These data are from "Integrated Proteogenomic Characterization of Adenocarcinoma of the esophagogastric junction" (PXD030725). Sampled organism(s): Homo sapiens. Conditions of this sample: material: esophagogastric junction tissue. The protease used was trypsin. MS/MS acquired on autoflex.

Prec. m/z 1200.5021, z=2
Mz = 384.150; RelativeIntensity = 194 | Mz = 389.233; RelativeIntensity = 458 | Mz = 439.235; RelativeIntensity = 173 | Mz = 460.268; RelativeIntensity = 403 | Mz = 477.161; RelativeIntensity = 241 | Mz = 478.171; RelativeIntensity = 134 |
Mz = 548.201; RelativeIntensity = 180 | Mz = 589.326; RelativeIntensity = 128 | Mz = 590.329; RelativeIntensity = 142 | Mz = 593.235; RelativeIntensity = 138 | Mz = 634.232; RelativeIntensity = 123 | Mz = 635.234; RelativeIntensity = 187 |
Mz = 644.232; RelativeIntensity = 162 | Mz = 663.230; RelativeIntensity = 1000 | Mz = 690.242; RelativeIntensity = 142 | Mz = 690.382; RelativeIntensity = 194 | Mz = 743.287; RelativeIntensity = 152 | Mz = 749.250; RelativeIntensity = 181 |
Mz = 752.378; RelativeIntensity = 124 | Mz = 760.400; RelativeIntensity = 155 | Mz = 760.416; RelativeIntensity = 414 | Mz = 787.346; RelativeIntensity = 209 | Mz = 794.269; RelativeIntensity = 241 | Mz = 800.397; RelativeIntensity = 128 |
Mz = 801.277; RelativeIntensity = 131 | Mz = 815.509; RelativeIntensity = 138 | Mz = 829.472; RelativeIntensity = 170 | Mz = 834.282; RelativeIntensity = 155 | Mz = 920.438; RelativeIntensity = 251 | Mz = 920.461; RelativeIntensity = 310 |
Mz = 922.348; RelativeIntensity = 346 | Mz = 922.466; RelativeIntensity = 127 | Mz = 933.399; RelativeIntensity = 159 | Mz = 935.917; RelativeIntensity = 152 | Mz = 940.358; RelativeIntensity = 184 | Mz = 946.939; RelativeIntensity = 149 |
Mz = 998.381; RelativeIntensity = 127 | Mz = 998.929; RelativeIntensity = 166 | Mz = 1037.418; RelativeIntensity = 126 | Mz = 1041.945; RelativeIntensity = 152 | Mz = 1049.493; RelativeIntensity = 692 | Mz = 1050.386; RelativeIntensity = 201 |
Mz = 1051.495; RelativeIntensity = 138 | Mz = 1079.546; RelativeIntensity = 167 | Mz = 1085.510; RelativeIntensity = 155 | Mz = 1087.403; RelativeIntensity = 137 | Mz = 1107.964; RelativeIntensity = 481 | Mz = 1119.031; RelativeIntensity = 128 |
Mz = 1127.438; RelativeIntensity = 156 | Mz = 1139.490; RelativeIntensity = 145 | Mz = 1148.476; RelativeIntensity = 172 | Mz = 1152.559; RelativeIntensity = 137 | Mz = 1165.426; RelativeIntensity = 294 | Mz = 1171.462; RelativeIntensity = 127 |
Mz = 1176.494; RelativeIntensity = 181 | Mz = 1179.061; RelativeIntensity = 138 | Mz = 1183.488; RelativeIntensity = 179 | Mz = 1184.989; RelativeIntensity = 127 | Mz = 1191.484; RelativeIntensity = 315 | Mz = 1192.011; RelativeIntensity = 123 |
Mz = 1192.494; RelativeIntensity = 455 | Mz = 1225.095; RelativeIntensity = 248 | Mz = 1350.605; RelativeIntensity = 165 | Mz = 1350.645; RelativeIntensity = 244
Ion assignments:
389.233  y3
460.268  y4
477.161  int(MSEE)
635.234  a6
663.230  b6
760.416  y7
794.269  b7
920.461  y8
1041.945  y18^2
1049.493  y9
1050.386  b9
1165.426  b10
1191.484  prec-18^2
1192.011  prec-17^2
1350.605  y12
Peptide matches:
1) ADMSEEMQQDSVEC[+57.0215]ATQALEK (near certain)
Modified residues: carbamidomethylation on C14
Formula: C94H154N26O41S3
Theoretical neutral mass: 2398.9927 Da
Backbone bonds with an ion: 10 of 20
From protein: Dynein light chain 1, cytoplasmic (DYNLL1, P63167)
Position in protein: 11-31
Neutral mass: 2398.990 Da
Peptide ends: one end was not made by the enzyme
Order taken from the database: A1-M3, S4-E6, S11-V12, A15-Q17, L19-K21